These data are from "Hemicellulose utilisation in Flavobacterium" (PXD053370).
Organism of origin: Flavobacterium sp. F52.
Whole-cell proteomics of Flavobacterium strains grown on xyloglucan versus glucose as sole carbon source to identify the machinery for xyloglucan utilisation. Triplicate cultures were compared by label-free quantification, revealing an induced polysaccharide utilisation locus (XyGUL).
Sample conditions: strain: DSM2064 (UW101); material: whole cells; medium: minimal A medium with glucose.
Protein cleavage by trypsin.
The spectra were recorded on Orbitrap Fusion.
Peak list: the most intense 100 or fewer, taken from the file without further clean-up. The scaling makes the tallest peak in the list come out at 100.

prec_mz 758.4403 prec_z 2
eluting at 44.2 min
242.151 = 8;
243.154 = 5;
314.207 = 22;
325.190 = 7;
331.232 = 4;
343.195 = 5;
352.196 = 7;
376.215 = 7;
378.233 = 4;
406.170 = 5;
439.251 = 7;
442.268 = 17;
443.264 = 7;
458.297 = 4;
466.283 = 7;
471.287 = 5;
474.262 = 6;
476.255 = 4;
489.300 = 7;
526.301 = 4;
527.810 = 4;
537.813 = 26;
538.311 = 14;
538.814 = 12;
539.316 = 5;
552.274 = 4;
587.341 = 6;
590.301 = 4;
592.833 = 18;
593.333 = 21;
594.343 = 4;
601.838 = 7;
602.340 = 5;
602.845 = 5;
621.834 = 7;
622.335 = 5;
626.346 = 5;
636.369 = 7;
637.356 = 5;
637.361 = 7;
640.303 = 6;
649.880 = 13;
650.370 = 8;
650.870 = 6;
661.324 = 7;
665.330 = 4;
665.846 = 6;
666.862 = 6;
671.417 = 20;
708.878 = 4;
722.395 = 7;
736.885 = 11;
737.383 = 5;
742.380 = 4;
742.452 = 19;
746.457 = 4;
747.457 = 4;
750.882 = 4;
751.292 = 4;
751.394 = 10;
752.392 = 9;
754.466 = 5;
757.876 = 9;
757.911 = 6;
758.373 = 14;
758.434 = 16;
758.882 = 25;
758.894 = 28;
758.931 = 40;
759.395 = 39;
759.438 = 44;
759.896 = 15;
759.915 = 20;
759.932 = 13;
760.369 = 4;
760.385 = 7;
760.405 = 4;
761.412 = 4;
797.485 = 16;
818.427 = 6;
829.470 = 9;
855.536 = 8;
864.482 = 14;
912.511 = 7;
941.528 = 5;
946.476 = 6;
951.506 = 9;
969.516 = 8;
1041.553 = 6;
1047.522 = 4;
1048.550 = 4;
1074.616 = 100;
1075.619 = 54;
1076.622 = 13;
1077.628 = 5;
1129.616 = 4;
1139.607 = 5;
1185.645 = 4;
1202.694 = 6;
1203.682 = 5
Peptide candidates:
* TVLQPLIDFIQTK | 99%
Chemical formula: C71H118N16O20 | Calculated monoisotopic mass: 1514.8708 Da | Intensity explained: 39% | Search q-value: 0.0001 | Residues the ladder does not order: T1-L3, P5-L6, Q11-K13
Explained peaks:
314.207	b3
343.195	internal-IQT
376.215	y3
439.251	internal-PLID
442.268	b4
471.287	y4-H2O
489.300	y4
537.813	y9 2+
538.311	y9 2+ isotope
538.814	y9 2+ 2nd isotope
539.316	y9 2+ 3rd isotope
592.833	y10-H2O 2+
593.333	y10-NH3 2+
601.838	y10 2+
602.340	y10 2+ isotope
602.845	y10 2+ 2nd isotope
636.369	y5
649.880	y11-NH3 2+
751.394	y6
752.392	y6 isotope
864.482	y7
1074.616	y9
1075.619	y9 isotope
1076.622	y9 2nd isotope
1077.628	y9 3rd isotope
1185.645	y10-NH3
1202.694	y10